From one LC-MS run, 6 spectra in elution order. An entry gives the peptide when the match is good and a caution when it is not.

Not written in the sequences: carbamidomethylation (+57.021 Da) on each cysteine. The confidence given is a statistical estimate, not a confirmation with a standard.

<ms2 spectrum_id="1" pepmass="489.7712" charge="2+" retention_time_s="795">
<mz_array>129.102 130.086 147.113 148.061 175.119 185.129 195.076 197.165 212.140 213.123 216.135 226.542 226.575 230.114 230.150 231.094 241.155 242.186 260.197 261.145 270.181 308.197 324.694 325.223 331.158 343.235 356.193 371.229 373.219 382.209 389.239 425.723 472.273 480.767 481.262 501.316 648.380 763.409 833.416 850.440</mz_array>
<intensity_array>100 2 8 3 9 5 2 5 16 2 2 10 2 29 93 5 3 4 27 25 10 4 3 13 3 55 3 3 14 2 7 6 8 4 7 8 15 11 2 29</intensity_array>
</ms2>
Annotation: y1 (175.119); b2 (216.135); y5(2+) (324.694); b3 (331.158); y3-NH3 (356.193); y3 (373.219); y6(2+) (382.209); y7(2+) (425.723); precursor-H2O(2+) (480.767); precursor-NH3(2+) (481.262); y4 (501.316); y5 (648.380); y6 (763.409); y7-NH3 (833.416); y7 (850.440)
Interpretation: KSDFKPTR - firm
Monoisotopic mass: 977.5294 Da; Backbone bonds with an ion: 6 of 7

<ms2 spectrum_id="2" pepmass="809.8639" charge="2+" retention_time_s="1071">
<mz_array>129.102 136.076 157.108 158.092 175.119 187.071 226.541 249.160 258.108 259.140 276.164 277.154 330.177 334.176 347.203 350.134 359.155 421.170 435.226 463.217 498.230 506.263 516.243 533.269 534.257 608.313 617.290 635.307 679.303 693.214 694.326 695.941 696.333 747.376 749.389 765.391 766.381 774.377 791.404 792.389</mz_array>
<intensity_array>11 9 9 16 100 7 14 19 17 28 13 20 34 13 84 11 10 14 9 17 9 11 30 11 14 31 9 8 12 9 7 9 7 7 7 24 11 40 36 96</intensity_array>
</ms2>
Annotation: y1-H2O (129.102); imm(Y) (136.076)
Interpretation: KTDSYGEDGKFDEK - tentative

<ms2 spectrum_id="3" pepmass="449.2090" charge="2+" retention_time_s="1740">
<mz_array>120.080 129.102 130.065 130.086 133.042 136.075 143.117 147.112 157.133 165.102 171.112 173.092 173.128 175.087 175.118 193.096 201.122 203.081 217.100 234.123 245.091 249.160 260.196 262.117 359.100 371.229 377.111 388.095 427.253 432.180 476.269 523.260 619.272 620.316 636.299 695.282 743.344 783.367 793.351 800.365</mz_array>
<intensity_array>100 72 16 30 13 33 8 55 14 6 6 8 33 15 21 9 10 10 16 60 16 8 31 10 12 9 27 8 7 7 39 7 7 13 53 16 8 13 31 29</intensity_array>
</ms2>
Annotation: imm(F) (120.080); y1-H2O (129.102); y1-NH3 (130.086); imm(C(cam)) (133.042); y1 (147.112); a2 (234.123); b2-NH3 (245.091); y2 (260.196); b2 (262.117); int(CSE-H2O) (359.100); y3-H2O (371.229); int(CSE) (377.111); y4 (476.269); y5-NH3 (619.272); y5 (636.299); y6 (783.367)
Interpretation: NFCSEIK - firm
Monoisotopic mass: 896.4062 Da; Backbone bonds with an ion: 5 of 6

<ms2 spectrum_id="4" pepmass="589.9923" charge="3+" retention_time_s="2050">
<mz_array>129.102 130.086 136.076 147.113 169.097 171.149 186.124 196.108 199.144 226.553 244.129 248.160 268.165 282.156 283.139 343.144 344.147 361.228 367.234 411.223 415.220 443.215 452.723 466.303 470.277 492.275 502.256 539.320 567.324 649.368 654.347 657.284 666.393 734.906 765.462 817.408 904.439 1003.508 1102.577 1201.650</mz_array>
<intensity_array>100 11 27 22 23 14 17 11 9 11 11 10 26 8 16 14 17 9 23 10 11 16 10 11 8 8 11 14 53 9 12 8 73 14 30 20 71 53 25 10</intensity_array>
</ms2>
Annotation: y1-H2O (129.102); y1-NH3 (130.086); imm(Y) (136.076); y1 (147.113); int(PA) (169.097); int(VV-CO) (171.149); int(GK) (186.124); int(VV) (199.144); int(DK) (244.129); y2 (248.160); int(PAV) (268.165); b3-H2O (282.156); b3-NH3 (283.139); int(PAVV) (367.234); y3 (411.223); y7(2+) (452.723); int(PAVVV) (466.303); y8(2+) (502.256); y4 (539.320); b6 (567.324); b7-NH3 (649.368); y5 (654.347); b7 (666.393); y13(2+) (734.906); b8 (765.462); y6 (817.408); y7 (904.439); y8 (1003.508); y9 (1102.577); y10 (1201.650)
Interpretation: NGKPAVVVVSYDKYTK - firm
Monoisotopic mass: 1766.9567 Da; Backbone bonds with an ion: 11 of 15

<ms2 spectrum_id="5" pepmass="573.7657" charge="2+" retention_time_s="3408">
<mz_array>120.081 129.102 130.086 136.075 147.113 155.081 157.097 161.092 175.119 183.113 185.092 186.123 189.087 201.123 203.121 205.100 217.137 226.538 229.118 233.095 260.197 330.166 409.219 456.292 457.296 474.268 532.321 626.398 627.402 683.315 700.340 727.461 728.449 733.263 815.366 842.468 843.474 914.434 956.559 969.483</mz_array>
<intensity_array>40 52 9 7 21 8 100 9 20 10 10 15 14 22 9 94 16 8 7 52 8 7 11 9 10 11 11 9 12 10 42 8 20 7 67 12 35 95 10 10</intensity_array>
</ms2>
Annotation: imm(F) (120.081); imm(Y) (136.075); y1 (175.119); a2 (205.100); b2 (233.095); y3 (409.219); y5-NH3 (683.315); y5 (700.340); y6 (815.366); y7 (914.434)
Interpretation: TMVDQYFSR - firm
Monoisotopic mass: 1145.5175 Da; Backbone bonds with an ion: 5 of 8

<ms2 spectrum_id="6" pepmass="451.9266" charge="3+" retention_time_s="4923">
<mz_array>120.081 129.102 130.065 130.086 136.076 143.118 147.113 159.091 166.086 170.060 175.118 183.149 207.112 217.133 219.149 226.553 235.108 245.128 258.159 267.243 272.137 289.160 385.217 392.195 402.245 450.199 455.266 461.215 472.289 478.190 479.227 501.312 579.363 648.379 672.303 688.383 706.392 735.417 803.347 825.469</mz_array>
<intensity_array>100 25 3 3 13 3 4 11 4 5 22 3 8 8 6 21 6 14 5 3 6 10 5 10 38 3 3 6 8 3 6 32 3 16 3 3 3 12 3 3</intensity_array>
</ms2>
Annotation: imm(F) (120.081); y1 (175.118); int(FS-CO) (207.112); int(PF-CO) (217.133); int(FS) (235.108); int(PF) (245.128); y2-NH3 (272.137); y2 (289.160); y3-NH3 (385.217); int(PFF) (392.195); y3 (402.245); b4-NH3 (455.266); b4 (472.289); int(PFFS) (479.227); y4 (501.312); y5 (648.379); b6-H2O (688.383); b6 (706.392); y6 (735.417)
Interpretation: KVPFFSFVLNR - firm
Monoisotopic mass: 1352.7605 Da; Backbone bonds with an ion: 7 of 10

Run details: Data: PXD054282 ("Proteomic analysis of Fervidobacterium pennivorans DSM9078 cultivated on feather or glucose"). Species sampled: Fervidobacterium pennivorans DSM 9078. The sample: strain: DSM 9078; genome: CP003260. The protein sample was treated with trypsin for digestion. For these measurements the instrument was Orbitrap Exploris 480.